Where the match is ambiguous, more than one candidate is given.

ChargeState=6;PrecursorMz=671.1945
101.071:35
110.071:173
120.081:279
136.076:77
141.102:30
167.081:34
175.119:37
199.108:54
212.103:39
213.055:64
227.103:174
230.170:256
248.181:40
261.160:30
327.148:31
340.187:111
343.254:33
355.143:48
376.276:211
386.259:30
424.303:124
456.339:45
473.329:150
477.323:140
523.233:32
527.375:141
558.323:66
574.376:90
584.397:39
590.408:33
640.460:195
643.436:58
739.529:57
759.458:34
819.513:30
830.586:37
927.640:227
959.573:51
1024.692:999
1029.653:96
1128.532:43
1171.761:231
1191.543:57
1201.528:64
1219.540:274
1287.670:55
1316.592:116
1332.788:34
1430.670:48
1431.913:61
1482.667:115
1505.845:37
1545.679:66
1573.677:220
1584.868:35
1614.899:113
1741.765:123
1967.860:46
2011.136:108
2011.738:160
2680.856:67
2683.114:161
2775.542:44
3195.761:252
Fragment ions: 110.071 [Imm-H], 120.081 [Imm-F], 199.108 [internal PE-28], 212.103 [internal GGP], 227.103 [internal PE], 230.170 [intact tag], 261.160 [internal FL], 340.187 [internal PEL], 355.143 [internal C(+57.02)PP], 376.276 [y1], 473.329 [y2], 523.233 [internal PPC(+57.02)PA], 830.586 [y3], 927.640 [y4], 1024.692 [y5], 1171.761 [y6], 1191.543 [a8], 1201.528 [b8-18], 1219.540 [b8], 1316.592 [b9], 1431.913 [y8], 1545.679 [a11], 1573.677 [b11], 1741.765 [b13], 1967.860 [b15]
Plausible peptides:
#1 SC(+57.02)DK(+229.16)THTC(+57.02)PPC(+57.02)PAPELLGGPSVFLFPPK(+229.16)PK(+229.16)	probable, 90%
Error: -0.1 ppm; Bonds covered: 12 of 29; Neutral mass: 4021.123 Da; Order taken from the database: S1-C8, P10-C11, P12-A13, P14-E15, L16-V22, F23-L24

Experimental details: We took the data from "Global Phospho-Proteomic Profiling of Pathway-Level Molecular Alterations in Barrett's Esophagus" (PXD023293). Derived from Homo sapiens. Experimental condition: material: esophageal biopsy; multiplexed: Barrett's esophagus, paired adjacent normal and non-Barrett's control biopsies. Proteolysis: trypsin. Instrument of acquisition: Q Exactive HF-X. Peaks come from MaxQuant's processed lists, in which most multiply charged fragments are given as 1+.